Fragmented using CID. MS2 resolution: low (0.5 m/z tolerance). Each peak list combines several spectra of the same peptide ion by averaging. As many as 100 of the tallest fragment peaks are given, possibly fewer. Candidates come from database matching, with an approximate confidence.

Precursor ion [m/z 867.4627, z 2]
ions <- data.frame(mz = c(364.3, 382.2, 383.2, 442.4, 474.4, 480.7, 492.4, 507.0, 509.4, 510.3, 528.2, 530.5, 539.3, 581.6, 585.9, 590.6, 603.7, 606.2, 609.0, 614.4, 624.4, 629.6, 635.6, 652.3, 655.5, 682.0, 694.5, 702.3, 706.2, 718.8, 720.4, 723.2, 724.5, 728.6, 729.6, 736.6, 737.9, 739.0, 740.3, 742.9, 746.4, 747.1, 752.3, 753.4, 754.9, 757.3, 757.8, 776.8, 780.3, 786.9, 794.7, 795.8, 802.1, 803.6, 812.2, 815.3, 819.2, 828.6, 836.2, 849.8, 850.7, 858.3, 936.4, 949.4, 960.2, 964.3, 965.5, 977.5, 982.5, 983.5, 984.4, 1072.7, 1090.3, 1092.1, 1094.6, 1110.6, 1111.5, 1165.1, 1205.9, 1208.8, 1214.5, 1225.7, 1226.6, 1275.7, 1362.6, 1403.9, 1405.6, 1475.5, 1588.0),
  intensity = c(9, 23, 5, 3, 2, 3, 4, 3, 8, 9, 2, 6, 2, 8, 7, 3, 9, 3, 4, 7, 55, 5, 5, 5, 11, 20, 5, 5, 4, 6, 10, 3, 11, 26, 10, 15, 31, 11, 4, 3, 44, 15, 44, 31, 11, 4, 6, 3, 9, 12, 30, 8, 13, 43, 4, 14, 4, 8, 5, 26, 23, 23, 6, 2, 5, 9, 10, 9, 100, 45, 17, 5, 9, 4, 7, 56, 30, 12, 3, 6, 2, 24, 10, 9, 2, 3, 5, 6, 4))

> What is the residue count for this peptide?
The peptide has 16 residues.

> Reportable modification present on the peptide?
No, there is none to report.

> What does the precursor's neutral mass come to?
1732.911 Da, obtained as 2 × (m/z − 1.00728).

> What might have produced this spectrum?
IEEHDKPGALNAQALK
Match probability: 0.99

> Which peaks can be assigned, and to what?
509.4 b4; 606.2 b5-H2O; 624.4 b5; 682.0 y13^2; 737.9 b14^2; 746.4 y14^2; 752.3 b6; 757.3 y7; 802.1 y15-H2O^2; 828.6 y8; 858.3 precursor-H2O^2; 965.5 y10-NH3; 977.5 b9; 982.5 y10; 983.5 y10 13C; 1110.6 y11; 1111.5 y11 13C; 1225.7 y12; 1226.6 y12 13C; 1275.7 b12

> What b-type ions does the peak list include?
b4, b5, b6, b9, b12 and b14.

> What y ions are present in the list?
y7, y8, y10, y11, y12, y13 and y14.

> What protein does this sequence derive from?
Ribonuclease BN (rbn, P0A8V0), residues 150 to 165.

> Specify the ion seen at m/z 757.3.
mz=757.3; ion=y7; description=the last 7 residues (LNAQALK), charge 1+